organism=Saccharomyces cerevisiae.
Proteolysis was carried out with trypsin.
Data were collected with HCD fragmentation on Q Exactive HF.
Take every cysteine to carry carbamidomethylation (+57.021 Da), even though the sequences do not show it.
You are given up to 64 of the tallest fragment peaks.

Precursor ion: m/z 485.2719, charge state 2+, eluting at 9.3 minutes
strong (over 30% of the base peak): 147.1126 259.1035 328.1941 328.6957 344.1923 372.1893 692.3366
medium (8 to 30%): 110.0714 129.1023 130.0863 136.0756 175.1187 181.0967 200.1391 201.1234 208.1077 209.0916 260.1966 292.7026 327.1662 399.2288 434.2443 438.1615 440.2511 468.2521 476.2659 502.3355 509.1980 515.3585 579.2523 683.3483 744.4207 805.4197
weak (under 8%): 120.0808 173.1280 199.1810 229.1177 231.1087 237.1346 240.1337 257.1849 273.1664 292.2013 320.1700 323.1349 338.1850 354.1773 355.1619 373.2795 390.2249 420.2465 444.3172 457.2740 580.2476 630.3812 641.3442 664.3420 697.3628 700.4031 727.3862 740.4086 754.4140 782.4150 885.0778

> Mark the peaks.
147.1126 -> y1; 260.1966 -> y2; 373.2795 -> y3; 444.3172 -> y4; 515.3585 -> y5; 630.3812 -> y6; 744.4207 -> y7; 129.1023 -> y1-H2O; 130.0863 -> y1-NH3; 208.1077 -> b2-H2O; 209.0916 -> b2-NH3; 323.1349 -> b3-NH3; 438.1615 -> b4-NH3; 509.1980 -> b5-NH3; 579.2523 -> b6-H2O; 692.3366 -> b7-H2O; 805.4197 -> b8-H2O; 476.2659 -> p-H2O++

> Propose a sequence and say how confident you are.
#1 QPNDAAILK, 0.99

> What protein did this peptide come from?
Peptidyl-prolyl cis-trans isomerase CPR6 (CPR6, P53691), residues 338 to 346.

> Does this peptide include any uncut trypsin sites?
No missed cleavages.

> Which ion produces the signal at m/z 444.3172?
That's y4 at m/z 444.3172, in other words the last 4 residues (AILK), charge 1+.

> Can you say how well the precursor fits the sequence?
A theoretical m/z of 485.2718 puts the error at +0.2 ppm.